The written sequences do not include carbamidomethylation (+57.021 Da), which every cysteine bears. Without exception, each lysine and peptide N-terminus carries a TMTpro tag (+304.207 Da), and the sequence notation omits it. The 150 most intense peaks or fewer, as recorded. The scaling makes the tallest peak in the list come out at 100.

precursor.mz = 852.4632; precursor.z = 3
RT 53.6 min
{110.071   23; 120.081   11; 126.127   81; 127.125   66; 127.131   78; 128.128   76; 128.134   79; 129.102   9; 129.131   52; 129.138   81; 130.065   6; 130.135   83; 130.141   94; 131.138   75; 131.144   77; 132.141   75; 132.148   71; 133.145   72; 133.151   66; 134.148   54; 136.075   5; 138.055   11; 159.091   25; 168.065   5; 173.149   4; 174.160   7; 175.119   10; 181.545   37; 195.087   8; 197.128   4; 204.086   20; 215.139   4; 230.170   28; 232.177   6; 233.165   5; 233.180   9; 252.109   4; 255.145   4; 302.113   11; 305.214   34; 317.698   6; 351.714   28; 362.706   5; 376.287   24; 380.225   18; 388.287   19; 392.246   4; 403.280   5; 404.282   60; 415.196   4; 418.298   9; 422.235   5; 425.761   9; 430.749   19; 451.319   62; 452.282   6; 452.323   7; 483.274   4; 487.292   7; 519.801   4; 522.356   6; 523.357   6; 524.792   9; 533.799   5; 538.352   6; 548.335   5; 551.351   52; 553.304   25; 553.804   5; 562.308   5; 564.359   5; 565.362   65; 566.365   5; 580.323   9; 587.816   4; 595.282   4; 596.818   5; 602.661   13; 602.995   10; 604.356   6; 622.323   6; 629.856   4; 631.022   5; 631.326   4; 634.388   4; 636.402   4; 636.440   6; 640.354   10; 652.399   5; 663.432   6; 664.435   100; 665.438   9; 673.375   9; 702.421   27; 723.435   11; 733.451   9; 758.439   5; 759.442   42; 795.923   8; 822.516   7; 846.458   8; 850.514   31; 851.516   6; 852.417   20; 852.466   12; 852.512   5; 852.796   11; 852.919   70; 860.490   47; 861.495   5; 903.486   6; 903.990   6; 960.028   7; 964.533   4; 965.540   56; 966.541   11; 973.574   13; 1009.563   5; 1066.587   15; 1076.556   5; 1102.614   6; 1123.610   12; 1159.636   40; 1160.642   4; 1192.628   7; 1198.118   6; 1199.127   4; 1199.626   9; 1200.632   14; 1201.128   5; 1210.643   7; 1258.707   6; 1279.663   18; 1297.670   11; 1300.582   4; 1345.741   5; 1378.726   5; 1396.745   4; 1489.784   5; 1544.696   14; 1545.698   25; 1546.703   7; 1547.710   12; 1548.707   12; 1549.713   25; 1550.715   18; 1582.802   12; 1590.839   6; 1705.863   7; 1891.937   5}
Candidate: VFLWDTGSSVGEITGHNK - 99%
Modified residues: only the fixed ones; Elemental formula: C103[13C]14H181N25[15N]4O34; Calculated monoisotopic mass: 2554.3677 Da; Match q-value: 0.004; Source protein: WD repeat-containing protein 1 (Wdr1, O88342); Position in protein: 130-147; Organism: Mus musculus; Residues the ladder does not order: none
Fragment matches: 110.071: imm(H); 120.081: imm(F); 126.127: reporter; 127.125: reporter; 127.131: reporter; 128.128: reporter; 128.134: reporter; 129.131: reporter; 129.138: reporter; 130.135: reporter; 130.141: reporter; 131.138: reporter; 131.144: reporter; 132.141: reporter; 132.148: reporter; 133.145: reporter; 133.151: reporter; 134.148: reporter; 159.091: imm(W); 195.087: int(GH); 197.128: int(IT-H2O); 215.139: int(IT); 252.109: int(HN); 302.113: int(WD); 305.214: intact tag; 351.714: y3++; 376.287: a1; 380.225: y4++; 404.282: b1; 415.196: int(LWD); 422.235: y5-NH3++; 430.749: y5++; 451.319: y1; 452.323: y1 isotope; 487.292: y6++; 548.335: y2-NH3; 551.351: b2; 565.362: y2; 566.365: y2 isotope; 580.323: y8++; 629.856: y9++; 636.440: a3; 664.435: b3; 665.438: b3 isotope; 673.375: y10++; 702.421: y3; 759.442: y4; 795.923: y13++; 822.516: a4; 846.458: p-H2O+++; 850.514: b4; 851.516: b4 isotope; 852.466: p+++; 852.512: b4 2nd isotope; 852.796: p+++ isotope; 860.490: y5; 861.495: y5 isotope; 965.540: b5; 966.541: b5 isotope; 973.574: y6; 1066.587: b6; 1076.556: y17++; 1102.614: y7; 1123.610: b7; 1159.636: y8; 1160.642: y8 isotope; 1192.628: b8-H2O; 1210.643: b8; 1258.707: y9; 1279.663: b9-H2O; 1297.670: b9; 1345.741: y10; 1378.726: b10-H2O; 1396.745: b10; 1489.784: y12; 1582.802: b12; 1590.839: y13; 1705.863: y14; 1891.937: y15

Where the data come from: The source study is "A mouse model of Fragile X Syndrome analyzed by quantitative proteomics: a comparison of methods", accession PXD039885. Taxonomy: Mus musculus. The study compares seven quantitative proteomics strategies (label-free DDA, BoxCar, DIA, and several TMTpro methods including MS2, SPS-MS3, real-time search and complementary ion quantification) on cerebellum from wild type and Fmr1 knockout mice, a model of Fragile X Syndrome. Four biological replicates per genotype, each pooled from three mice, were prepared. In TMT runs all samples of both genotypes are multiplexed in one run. Experimental condition: material: cerebellum; tmt mix: wild type and Fmr1 knockout. Proteins were digested with trypsin. Acquisition: HCD on Orbitrap Eclipse.